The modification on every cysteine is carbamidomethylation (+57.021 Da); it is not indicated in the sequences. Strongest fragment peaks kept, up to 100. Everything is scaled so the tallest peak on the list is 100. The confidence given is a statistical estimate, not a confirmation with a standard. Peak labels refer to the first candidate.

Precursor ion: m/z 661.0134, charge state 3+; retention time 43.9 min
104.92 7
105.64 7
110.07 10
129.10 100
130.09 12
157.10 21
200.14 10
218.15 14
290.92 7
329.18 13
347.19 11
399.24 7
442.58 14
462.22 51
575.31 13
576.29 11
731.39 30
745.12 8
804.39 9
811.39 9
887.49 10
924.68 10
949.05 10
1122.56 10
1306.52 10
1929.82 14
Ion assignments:
- y2 +AK, 218.15
- y3 +E, 347.19
- y4 +N[Deamidated], 462.22
- y5 +I, 575.31
- y7 +GV, 731.39
- y9 +GV, 887.49
- b2 +GV, 157.10
- b13^2, 576.29
- y1-NH3, 130.09
- y2-H2O, 200.14
- y3-H2O, 329.18
- a2, 129.10
- Imm-H, 110.07
Putative peptide: GVTCIHAAAGGVGVGVIN[Deamidated]EAK (prob. 0.90)
Modifications: deamidation on N18
Calculated mass: 1980.0099 Da
Precursor error: +4.3 ppm
Matched intensity: 71%
Bond coverage: 8 of 20
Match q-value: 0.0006

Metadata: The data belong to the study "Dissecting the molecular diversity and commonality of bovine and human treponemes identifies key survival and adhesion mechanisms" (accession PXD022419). Conditions of this sample: material: cell pellet. Digestion enzyme: trypsin. MS/MS acquired on Q Exactive.